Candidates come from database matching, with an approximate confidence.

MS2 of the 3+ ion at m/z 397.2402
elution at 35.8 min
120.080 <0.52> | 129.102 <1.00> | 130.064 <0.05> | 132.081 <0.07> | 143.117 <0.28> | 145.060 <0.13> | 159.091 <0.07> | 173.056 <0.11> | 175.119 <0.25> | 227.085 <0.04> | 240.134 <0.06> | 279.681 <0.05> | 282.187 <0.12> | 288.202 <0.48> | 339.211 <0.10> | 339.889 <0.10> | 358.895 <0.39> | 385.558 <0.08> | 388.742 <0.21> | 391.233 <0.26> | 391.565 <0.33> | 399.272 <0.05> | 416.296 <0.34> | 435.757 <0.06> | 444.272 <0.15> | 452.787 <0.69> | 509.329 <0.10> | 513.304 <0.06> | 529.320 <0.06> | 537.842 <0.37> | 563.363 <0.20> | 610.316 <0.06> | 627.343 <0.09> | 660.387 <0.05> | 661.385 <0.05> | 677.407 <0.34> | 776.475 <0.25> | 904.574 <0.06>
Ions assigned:
175.12,y(1)
288.20,y(2)
416.30,y(3)
563.36,y(4)
282.19,y(4)^2
677.41,y(5)
339.21,y(5)^2
776.48,y(6)
388.74,y(6)^2
904.57,y(7)
452.79,y(7)^2
509.33,y(8)^2
339.89,y(8)^3
537.84,y(9)^2
358.90,y(9)^3
173.06,b(2)
513.30,b(5)
627.34,b(6)
399.27,y(3)-NH3
660.39,y(5)-NH3
444.27,y(7)-NH3^2
610.32,b(6)-NH3
145.06,a(2)
391.23,precursor-H2O^3
391.57,precursor-NH3^3
120.08,imm. F
Best hit: N[+0.9840]GIKVNFKIR, almost certain, 99%
Mods: deamidation on N1
Calculated mass: 1188.6979 Da
Precursor error: +0.7 ppm
Explained intensity: 76%
Cleavages seen: 9 of 9
Taxon: Aequorea victoria
Precursor neutral mass: 1188.699 Da
Residues the ladder does not order: none

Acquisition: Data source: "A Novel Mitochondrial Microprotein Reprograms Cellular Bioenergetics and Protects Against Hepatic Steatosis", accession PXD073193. The sample derives from Homo sapiens. Recorded for this sample: extract: immunoprecipitate, in-gel tryptic digest. Protein cleavage by trypsin. Fragmentation by HCD; spectra measured on Orbitrap Exploris 480.